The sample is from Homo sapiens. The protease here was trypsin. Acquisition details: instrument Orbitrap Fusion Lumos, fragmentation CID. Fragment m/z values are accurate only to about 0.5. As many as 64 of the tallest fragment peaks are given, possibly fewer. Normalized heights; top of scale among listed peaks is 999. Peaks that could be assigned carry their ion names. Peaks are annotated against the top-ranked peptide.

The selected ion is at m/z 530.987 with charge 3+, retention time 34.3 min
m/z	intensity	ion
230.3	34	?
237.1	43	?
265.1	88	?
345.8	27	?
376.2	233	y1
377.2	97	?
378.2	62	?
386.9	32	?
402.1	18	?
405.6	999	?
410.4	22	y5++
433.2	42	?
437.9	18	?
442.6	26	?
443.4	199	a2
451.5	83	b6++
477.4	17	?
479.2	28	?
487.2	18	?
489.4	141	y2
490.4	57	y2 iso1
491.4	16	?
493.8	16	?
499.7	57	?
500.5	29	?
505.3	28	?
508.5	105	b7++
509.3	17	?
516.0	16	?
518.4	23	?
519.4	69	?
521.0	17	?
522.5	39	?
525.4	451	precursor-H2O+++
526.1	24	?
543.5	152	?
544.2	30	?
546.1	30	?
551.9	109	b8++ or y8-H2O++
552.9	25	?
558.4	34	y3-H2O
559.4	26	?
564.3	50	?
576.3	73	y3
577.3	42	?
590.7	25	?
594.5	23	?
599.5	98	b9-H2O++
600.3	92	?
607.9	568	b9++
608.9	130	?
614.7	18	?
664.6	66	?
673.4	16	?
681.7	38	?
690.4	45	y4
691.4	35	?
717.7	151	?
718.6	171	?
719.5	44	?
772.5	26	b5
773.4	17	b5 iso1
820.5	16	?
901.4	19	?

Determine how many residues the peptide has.
Residues: 10.

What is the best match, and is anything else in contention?
LK[TMT6plex]ETAENSLK[TMT6plex]
Conf.: 0.99

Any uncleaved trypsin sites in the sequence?
Missed sites: 1, after K2.